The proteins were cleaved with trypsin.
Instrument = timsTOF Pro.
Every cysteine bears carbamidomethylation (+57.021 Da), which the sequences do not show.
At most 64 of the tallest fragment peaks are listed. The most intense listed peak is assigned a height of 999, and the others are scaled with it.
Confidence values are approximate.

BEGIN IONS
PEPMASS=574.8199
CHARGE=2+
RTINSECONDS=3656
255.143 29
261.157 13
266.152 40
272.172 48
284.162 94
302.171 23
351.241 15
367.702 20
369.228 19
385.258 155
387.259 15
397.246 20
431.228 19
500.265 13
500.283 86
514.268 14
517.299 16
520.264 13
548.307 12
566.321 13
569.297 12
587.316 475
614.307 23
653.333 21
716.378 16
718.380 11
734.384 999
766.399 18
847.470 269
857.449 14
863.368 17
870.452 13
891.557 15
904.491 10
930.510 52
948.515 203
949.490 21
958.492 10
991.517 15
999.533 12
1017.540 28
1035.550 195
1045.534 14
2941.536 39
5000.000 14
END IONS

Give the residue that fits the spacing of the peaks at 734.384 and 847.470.
For a gap of 113.086, the match is leucine or isoleucine (L/I), with residue mass 113.084.

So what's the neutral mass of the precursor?
First m/z − 1.00728, then × 2: 1147.625 Da.

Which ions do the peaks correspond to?
734.38 (y6), 587.32 (y5), 847.47 (y7), 948.52 (y8), 1035.55 (y9), 385.26 (y3), 284.16 (b3-18), 500.28 (y4), 930.51 (y8-18), 272.17 (y2), 255.14 (y2-17), 1017.54 (y9-18), 302.17 (b3), 397.25 (b4-18), 716.38 (y6-18), 569.30 (y5-18)

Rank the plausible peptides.
1. LSTLFSDIPR | almost certain, 99%